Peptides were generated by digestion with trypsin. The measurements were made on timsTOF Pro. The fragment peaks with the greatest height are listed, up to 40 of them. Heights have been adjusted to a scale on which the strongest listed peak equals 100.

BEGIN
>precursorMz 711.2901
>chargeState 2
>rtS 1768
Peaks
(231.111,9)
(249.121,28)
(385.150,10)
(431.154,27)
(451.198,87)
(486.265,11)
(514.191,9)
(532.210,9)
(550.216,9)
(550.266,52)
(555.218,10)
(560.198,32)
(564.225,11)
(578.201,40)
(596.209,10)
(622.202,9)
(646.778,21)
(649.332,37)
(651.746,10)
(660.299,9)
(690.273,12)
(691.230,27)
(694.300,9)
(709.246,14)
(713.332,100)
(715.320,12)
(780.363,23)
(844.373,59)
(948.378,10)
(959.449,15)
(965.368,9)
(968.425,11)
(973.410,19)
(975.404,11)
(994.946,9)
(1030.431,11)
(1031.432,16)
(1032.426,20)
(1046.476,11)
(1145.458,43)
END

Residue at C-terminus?
Arginine, symbol R.

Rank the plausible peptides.
1. EFDGEMYVM(+15.99)ER [99%]

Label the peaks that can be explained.
451.198,y_3
550.266,y_4
713.332,y_5
844.373,y_6
973.410,y_7
1030.431,y_8
1145.458,y_9
646.778,y_10^2+
578.201,b_5
709.246,b_6
486.265,y_4-CH4SO
649.332,y_5-CH4SO
564.225,y_9-H2O^2+
431.154,b_4-H2O
560.198,b_5-H2O
691.230,b_6-H2O
249.121,a_2
550.216,a_5

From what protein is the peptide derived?
Succinyl-CoA:3-ketoacid-coenzyme A transferase subunit A (CCNA_00206, A0A0H3C5D7), residues 137 to 147.